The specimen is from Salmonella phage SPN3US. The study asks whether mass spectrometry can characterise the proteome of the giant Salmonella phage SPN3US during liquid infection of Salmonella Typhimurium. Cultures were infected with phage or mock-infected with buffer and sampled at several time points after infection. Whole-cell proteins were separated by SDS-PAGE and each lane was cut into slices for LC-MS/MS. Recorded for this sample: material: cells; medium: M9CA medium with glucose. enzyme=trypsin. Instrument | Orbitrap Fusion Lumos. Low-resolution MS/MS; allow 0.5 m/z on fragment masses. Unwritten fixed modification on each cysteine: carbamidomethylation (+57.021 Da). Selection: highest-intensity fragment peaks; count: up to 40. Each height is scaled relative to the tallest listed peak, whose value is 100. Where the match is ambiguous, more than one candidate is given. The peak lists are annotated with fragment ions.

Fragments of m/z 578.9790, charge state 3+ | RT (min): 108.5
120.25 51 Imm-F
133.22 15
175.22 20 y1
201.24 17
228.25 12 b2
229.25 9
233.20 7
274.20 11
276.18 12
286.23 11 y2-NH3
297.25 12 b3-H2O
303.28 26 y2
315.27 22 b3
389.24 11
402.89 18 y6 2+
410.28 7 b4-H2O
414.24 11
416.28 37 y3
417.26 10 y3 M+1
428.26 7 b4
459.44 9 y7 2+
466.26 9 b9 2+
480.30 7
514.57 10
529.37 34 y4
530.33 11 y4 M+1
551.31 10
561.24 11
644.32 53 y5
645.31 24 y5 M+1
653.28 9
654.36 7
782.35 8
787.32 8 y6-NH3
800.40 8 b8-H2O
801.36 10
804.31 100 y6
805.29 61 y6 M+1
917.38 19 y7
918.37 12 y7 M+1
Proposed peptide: INSLVGSFICDLIQR
Confidence: 0.99
Also possible: none close
Mods: only the fixed ones
Calculated monoisotopic mass: 1733.9134 Da
Error: +1.0 ppm
Share of listed intensity explained: 78%
Bond coverage: 10 of 14
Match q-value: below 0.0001
Order not shown by the fragments: I1-N2, V5-F8